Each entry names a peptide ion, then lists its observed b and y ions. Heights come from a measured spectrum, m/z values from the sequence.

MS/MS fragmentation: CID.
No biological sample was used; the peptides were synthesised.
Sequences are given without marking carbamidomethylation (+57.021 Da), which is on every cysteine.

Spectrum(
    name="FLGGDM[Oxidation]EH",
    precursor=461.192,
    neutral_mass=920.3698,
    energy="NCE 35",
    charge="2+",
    mz=[661.225, 261.160, 387.658, 604.203, 318.181, 432.155, 774.309, 331.116, 547.182],
    rel=[1000, 310, 40, 30, 20, 20, 20, 10, 10],
    assignment=["y6", "b2", "y7^2", "y5", "b3", "y3", "y7", "y6^2", "y4"]
)

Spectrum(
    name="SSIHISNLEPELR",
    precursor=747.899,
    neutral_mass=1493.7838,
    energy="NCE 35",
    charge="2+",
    mz=[957.500, 514.298, 604.301, 981.500, 538.298, 1070.584, 425.214, 739.373, 643.341, 870.468, 288.155, 852.457, 1207.643, 625.330, 756.425, 660.843, 426.732, 1320.679, 704.383],
    rel=[1000, 540, 490, 390, 370, 370, 260, 240, 190, 150, 140, 140, 130, 90, 90, 60, 40, 30, 20],
    assignment=["y8", "y4", "b11^2", "b9", "b5", "y9", "b4", "b7", "y5", "y7", "b3", "b8", "y10", "b6", "y6", "b12^2", "b8^2", "b12", "y12^2"]
)

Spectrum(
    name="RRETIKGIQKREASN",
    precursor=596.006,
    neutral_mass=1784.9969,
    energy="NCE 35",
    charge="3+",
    mz=[576.274, 392.743, 541.825, 565.817, 501.770, 815.455, 672.883, 704.369, 832.427, 221.630, 272.154, 313.210, 421.254, 477.796, 683.923, 1002.533, 784.479],
    rel=[1000, 273, 273, 227, 182, 182, 136, 136, 136, 91, 91, 91, 91, 91, 91, 91, 45],
    assignment=["y5", "b6^2", "b9^2", "y10^2", "y9^2", "y14^2", "y12^2", "y6", "y7", "b3^2", "b4^2", "b2", "b7^2", "b8^2", "b11^2", "y9", "b6"]
)

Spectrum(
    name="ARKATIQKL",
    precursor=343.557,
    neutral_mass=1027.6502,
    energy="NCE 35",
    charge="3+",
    mz=[449.285, 264.666, 132.102, 194.631, 301.697, 388.255, 427.278, 501.340, 321.208, 356.240, 385.238, 214.142, 228.146, 260.197, 602.387, 769.468],
    rel=[1000, 423, 154, 154, 154, 154, 154, 154, 115, 115, 115, 77, 77, 77, 38, 38],
    assignment=["b8^2", "b5^2", "y1", "y3^2", "y5^2", "y3", "b4", "y4", "b6^2", "b3", "b7^2", "b4^2", "b2", "y2", "y5", "b7"]
)

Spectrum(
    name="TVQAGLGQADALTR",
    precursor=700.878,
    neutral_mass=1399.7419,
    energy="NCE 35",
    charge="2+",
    mz=[831.432, 600.820, 1001.537, 1072.575, 570.325, 646.352, 575.315, 774.410, 944.516, 460.288, 329.182, 826.442, 276.167, 389.251, 755.405, 400.219, 1125.590, 627.346, 941.469, 1012.506, 1200.633, 457.241, 1226.638, 536.791, 201.123, 501.272, 650.354],
    rel=[1000, 960, 390, 300, 290, 240, 190, 180, 160, 120, 110, 100, 90, 90, 90, 80, 80, 70, 70, 60, 60, 40, 40, 20, 10, 10, 10],
    assignment=["y8", "y12^2", "y10", "y11", "b6", "y6", "y5", "y7", "y9", "y4", "b3", "b9", "y2", "y3", "b8", "b4", "b12", "b7", "b10", "b11", "y12", "b5", "b13", "y11^2", "b2", "y10^2", "y13^2"]
)

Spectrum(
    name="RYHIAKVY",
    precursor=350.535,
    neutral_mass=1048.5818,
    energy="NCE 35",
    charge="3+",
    mz=[457.231, 480.282, 434.761, 182.081, 297.186, 229.119, 385.227, 281.150, 593.366, 320.172, 285.661, 641.352, 365.716, 409.245, 321.180, 570.315, 447.248],
    rel=[1000, 650, 540, 500, 480, 340, 260, 170, 170, 160, 150, 110, 100, 90, 70, 30, 10],
    assignment=["b3", "y4", "b7^2", "y1", "y5^2", "b3^2", "b6^2", "y2", "y5", "b2", "b4^2", "b5", "y6^2", "y3", "b5^2", "b4", "y7^2"]
)

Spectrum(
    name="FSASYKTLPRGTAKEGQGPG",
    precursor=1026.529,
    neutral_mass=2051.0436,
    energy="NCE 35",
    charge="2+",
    mz=[1154.591, 911.976, 1368.723, 940.487, 1267.675, 898.467, 748.913, 1508.822, 785.383, 1637.865, 901.437, 1496.818, 830.444, 909.479, 952.995, 1380.727, 672.331, 684.335, 819.436, 1151.621, 1309.690, 556.240, 743.368, 847.947, 873.960, 995.520, 989.013, 1659.881, 415.194, 1057.538, 655.349, 844.416, 393.177, 690.867, 754.915, 1208.642, 1694.886],
    rel=[1000, 530, 490, 480, 340, 240, 200, 170, 130, 130, 110, 110, 100, 100, 90, 90, 80, 70, 70, 70, 60, 50, 50, 50, 50, 50, 40, 40, 30, 30, 20, 20, 10, 10, 10, 10, 10],
    assignment=["y12", "b17^2", "y14", "b18^2", "y13", "b8", "y15^2", "b14", "b7", "b15", "y10", "y15", "y16^2", "y18^2", "y19^2", "b13", "y7", "b6", "b15^2", "b10", "b12", "b5", "y8", "b16^2", "y17^2", "b9", "b19^2", "y16", "y5", "y11", "b12^2", "y9", "b4", "b13^2", "b14^2", "b11", "b16"]
)

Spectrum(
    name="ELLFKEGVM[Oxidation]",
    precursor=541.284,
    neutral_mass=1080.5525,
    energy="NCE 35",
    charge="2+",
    mz=[579.281, 726.349, 420.220, 839.433, 451.186, 243.134, 166.053, 356.218, 322.143, 916.514, 503.286, 458.761, 265.122, 363.678, 476.762, 631.381, 760.424, 817.445],
    rel=[1000, 830, 420, 350, 230, 180, 150, 110, 100, 90, 60, 50, 40, 40, 30, 10, 10, 10],
    assignment=["y5", "y6", "y7^2", "y7", "y4", "b2", "y1", "b3", "y3", "b8", "b4", "b8^2", "y2", "y6^2", "y8^2", "b5", "b6", "b7"]
)

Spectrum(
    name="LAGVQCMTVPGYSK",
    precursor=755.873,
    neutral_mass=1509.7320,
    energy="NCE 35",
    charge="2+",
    mz=[551.282, 960.464, 1170.528, 1042.470, 650.351, 882.439, 585.768, 861.396, 1277.602, 699.331, 341.218, 663.813, 454.230, 469.277, 629.308, 635.302, 1326.618, 234.145, 1364.634],
    rel=[1000, 360, 170, 160, 90, 80, 50, 50, 50, 40, 30, 30, 20, 20, 20, 20, 20, 10, 10],
    assignment=["y5", "b9", "y10", "y9", "y6", "y8", "y10^2", "b8", "b12", "y13^2", "b4", "y12^2", "y4", "b5", "b6", "y11^2", "y12", "y2", "b13"]
)

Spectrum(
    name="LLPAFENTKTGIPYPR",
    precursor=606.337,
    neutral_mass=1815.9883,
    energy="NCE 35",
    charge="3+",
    mz=[795.917, 532.288, 643.361, 227.175, 266.648],
    rel=[1000, 222, 111, 44, 44],
    assignment=["y14^2", "y4", "b12^2", "b2", "y4^2"]
)

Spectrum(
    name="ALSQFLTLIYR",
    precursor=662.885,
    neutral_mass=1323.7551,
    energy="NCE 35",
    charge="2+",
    mz=[778.482, 451.266, 925.551, 338.182, 570.824, 564.350, 987.587, 1140.641, 547.287, 874.503, 665.398, 761.419, 1053.609, 1150.651, 527.308, 400.219, 272.160, 627.366],
    rel=[1000, 900, 870, 840, 790, 580, 440, 420, 350, 350, 220, 220, 150, 120, 100, 80, 60, 50],
    assignment=["y6", "y3", "y7", "y2", "y9^2", "y4", "b9", "y9", "b5", "b8", "y5", "b7", "y8", "b10", "y8^2", "b4", "b3", "y10^2"]
)